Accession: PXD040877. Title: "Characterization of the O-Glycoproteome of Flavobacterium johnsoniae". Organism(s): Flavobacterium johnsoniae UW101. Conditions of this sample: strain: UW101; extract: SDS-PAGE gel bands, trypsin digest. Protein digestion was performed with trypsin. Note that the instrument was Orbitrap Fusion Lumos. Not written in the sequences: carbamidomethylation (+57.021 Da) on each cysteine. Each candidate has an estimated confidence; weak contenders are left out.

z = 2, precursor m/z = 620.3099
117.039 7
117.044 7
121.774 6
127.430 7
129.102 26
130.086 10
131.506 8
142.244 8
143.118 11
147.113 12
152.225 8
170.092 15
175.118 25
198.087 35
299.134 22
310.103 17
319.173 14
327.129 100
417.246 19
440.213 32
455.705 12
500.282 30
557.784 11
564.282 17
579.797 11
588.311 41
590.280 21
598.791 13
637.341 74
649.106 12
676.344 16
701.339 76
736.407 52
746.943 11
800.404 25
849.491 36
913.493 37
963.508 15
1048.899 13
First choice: (+26)-NGELVHM(ox)LER
Confidence in the match: very likely, 85%
Modified residues: an acetaldehyde adduct on the N-terminus and oxidation on M7
Matched intensity: 73%
Precursor neutral mass: 1238.605 Da
Residues the ladder does not order: N1-G2, L8-E9
Labelled peaks:
327.129 b3
701.339 y5
637.341 y5-CH4SO
736.407 y6-CH4SO
588.311 precursor-CH4SO++
913.493 y7
849.491 y7-CH4SO
198.087 b2
440.213 b4
500.282 y4-CH4SO
175.118 y1
800.404 y6
299.134 a3
417.246 y3
564.282 y4
310.103 b3-NH3
676.344 b6
170.092 a2